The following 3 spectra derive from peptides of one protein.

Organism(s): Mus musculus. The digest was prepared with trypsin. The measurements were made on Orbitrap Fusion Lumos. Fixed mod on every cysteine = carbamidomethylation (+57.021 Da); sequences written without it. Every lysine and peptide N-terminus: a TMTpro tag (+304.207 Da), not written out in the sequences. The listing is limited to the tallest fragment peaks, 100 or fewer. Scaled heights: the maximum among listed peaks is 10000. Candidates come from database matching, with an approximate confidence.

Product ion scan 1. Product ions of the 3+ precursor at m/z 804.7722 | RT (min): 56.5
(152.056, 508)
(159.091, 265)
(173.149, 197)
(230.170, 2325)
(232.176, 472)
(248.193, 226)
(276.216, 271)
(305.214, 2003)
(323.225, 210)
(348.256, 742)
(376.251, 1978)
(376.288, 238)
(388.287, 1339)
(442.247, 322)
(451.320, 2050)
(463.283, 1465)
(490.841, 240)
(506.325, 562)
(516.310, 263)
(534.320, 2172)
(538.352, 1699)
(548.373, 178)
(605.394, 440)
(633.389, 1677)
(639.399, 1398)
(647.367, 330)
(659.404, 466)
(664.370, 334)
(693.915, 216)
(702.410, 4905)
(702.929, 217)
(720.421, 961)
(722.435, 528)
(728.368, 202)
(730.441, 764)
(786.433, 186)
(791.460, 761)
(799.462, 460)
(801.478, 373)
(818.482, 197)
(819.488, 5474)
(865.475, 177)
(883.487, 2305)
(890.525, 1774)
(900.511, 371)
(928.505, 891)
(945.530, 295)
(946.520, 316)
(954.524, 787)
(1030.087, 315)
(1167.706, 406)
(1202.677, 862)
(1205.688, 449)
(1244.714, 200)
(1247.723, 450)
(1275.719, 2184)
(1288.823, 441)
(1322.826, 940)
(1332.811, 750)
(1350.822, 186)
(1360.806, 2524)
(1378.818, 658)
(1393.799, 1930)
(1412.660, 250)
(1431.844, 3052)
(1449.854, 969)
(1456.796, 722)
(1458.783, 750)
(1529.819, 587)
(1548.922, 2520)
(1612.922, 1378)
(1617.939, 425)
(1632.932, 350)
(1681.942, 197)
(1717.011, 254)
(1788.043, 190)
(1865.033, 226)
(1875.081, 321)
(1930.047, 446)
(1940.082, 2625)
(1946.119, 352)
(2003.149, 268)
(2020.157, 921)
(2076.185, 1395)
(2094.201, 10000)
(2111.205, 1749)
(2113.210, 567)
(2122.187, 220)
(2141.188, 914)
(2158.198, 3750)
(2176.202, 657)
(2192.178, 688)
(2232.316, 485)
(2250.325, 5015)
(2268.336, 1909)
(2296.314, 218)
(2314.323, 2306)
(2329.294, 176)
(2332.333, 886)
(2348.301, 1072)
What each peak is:
451.320 y1
538.352 y2
639.399 y3
786.433 y4
883.487 y5
442.247 y5++
954.524 y6
693.915 y7++
1612.922 y9
376.251 b1
463.283 b2
534.320 b3
633.389 b4
1458.783 b8
1529.819 b9
722.435 y4-CH4SO
819.488 y5-CH4SO
865.475 y5-H2O
890.525 y6-CH4SO
1322.826 y7-CH4SO
1548.922 y9-CH4SO
1681.942 y10-H3PO4
516.310 b3-H2O
702.410 b5-H3PO4
799.462 b6-H3PO4
928.505 b7-H3PO4
1360.806 b8-H3PO4
1431.844 b9-H3PO4
348.256 a1
506.325 a3
605.394 a4
659.404 int. PEK
730.441 int. PEKA
305.214 tag ion
Leading candidate: ASAVS(ph)PEKAPM(ox)TSK
Match confidence: 99%

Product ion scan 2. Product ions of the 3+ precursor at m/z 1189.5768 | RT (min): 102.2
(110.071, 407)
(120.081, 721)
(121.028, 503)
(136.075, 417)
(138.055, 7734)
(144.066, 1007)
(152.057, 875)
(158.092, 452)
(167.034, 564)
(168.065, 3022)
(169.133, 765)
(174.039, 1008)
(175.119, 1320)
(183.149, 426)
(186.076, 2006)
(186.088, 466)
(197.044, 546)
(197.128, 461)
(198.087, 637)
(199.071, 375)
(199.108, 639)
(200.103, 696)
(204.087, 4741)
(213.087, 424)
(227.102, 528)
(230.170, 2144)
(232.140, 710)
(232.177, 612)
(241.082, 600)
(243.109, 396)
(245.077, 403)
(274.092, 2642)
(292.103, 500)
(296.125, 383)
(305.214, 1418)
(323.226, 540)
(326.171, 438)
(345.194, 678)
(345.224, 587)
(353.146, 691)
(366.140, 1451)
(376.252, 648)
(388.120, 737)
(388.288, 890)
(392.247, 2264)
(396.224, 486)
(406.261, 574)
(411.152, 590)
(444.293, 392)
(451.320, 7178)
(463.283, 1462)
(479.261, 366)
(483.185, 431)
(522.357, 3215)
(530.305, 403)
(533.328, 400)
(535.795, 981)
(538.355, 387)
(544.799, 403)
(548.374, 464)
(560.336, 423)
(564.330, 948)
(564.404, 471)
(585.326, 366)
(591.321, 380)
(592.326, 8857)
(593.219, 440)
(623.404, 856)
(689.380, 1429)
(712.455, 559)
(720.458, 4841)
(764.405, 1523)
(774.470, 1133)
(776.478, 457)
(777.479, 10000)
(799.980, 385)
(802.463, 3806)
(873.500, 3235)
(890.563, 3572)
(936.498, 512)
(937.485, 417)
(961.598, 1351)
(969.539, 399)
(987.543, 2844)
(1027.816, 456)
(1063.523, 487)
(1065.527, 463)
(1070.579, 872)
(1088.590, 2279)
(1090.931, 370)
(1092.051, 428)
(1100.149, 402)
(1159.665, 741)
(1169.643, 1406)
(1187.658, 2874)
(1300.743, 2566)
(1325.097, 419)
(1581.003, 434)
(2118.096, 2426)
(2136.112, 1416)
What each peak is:
451.320 y1
522.357 y2
623.404 y3
720.458 y4
777.479 y5
890.563 y6
961.598 y7
392.247 b1
463.283 b2
592.326 b3
689.380 b4
802.463 b5
873.500 b6
987.543 b7
1088.590 b8
1187.658 b9
1300.743 b10
969.539 b7-H2O
1070.579 b8-H2O
1169.643 b9-H2O
564.330 a3
774.470 a5
1159.665 a9
158.092 int. AN-CO
186.088 int. AN
199.108 int. PT
200.103 int. AQ
227.102 int. EP
243.109 int. GNA
396.224 int. PLAN
305.214 tag ion
Leading candidate: SAEPLANTVLAS(ph)ET(ph)EEEGNAQALGPTAK
Match confidence: 99%

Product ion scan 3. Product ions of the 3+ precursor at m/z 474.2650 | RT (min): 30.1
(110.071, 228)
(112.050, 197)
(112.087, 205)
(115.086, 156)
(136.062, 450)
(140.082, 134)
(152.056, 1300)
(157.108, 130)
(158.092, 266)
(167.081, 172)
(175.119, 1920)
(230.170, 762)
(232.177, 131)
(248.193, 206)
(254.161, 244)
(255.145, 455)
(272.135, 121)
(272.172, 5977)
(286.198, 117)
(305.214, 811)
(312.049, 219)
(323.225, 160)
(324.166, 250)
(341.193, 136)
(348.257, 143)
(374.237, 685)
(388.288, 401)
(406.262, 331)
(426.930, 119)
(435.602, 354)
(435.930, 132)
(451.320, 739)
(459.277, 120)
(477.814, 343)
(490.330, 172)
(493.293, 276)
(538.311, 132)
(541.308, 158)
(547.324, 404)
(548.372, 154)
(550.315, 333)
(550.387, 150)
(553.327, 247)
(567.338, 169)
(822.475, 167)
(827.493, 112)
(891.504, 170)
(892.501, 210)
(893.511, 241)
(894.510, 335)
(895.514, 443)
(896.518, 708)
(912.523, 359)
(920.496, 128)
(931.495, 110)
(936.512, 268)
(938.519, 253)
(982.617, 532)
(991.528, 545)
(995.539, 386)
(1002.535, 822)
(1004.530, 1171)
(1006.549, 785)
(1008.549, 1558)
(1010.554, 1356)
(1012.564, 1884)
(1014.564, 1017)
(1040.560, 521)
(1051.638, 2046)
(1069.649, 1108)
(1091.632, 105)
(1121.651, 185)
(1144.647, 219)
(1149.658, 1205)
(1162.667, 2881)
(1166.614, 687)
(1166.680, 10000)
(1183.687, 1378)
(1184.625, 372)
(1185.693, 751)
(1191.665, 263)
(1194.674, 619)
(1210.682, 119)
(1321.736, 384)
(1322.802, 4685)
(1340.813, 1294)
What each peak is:
175.119 y1
272.172 y2
406.262 b1
493.293 b2
550.315 b3
982.617 b4
157.108 y1-H2O
158.092 y1-NH3
254.161 y2-H2O
255.145 y2-NH3
341.193 y3-H3PO4
459.277 y6-H3PO4++
1051.638 b5-H3PO4
112.087 immonium R-NH3
305.214 tag ion
Leading candidate: TSGKS(ph)PR
Match confidence: 99%

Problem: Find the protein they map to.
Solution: Treacle protein (Tcof1, O08784).

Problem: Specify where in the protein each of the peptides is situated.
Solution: SAEPLANTVLASETEEEGNAQALGPTAK (158-185), TSGKSPR (369-375), ASAVSPEKAPMTSK (1212-1225).

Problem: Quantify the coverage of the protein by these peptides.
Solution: Covered: 49 of 1320 residues = 4%.